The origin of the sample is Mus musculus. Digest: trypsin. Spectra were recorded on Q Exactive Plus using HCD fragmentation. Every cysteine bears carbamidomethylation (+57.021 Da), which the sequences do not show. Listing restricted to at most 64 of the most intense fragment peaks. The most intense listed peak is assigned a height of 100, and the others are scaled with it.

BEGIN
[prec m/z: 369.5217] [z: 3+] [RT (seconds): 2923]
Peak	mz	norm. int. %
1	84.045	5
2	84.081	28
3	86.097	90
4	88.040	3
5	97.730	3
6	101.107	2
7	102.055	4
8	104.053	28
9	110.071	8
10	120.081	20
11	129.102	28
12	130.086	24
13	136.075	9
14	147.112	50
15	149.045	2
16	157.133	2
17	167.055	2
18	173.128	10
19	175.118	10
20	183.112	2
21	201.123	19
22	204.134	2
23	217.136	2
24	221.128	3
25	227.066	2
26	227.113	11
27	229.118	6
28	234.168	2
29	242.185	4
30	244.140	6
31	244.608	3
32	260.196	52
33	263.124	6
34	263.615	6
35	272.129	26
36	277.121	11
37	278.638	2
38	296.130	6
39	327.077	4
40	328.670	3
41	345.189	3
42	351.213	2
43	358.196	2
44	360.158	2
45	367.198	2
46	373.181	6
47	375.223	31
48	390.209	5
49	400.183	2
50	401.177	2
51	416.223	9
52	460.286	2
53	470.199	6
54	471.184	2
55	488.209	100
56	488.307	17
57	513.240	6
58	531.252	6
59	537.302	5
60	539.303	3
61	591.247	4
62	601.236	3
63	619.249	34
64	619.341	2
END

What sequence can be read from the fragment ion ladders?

For the precursor at m/z 369.5217 in charge state 3+, the neutral mass is 1105.543 Da.

The y series is read from the C-terminus and starts from water plus a proton (19.018):
y1 147.112: +128.094 = K
y2 260.196: +113.084 = L/I
y3 375.223: +115.027 = D
y4 488.307: +113.084 = L/I
y5 619.341: +131.034 = M
Whole peptide (MH+) minus the last y ion: 487.21 = a gap, not read here

The b series is read from the N-terminus and starts from a proton (1.007):
b2 244.140: +243.133 = possibly D + K, or R + S (order not shown)
b3 373.181: +129.041 = E
b4 488.209: +115.028 = D
b5 619.249: +131.040 = M

These steps get as far as <243.133>EDMLDLK, leaving the gaps open. Read L as L or I.

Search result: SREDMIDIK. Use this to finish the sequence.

243.133 = SR (calculated 243.133)
The peptide's calculated mass is 1105.544 Da.

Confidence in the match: near certain
Peak assignments:
y1	147.112
y2	260.196
y3	375.223
y4	488.307
y5	619.341
b2	244.140
b3	373.181
b4	488.209
b4(2+)	244.608
b5	619.249
y1-18	129.102
y1-17	130.086
y2-18	242.185
y3-17	358.196
b2-17	227.113
b4-18	470.199
b4-17	471.184
b5-18	601.236
a3	345.189
internal-ID-28	201.123
internal-ID	229.118
internal-DMI	360.158
internal-RED	401.177
imm(E-18)	84.045
imm(K-17)	84.081
imm(L/I)	86.097
imm(D)	88.040
imm(K)	101.107
imm(E)	102.055
imm(M)	104.053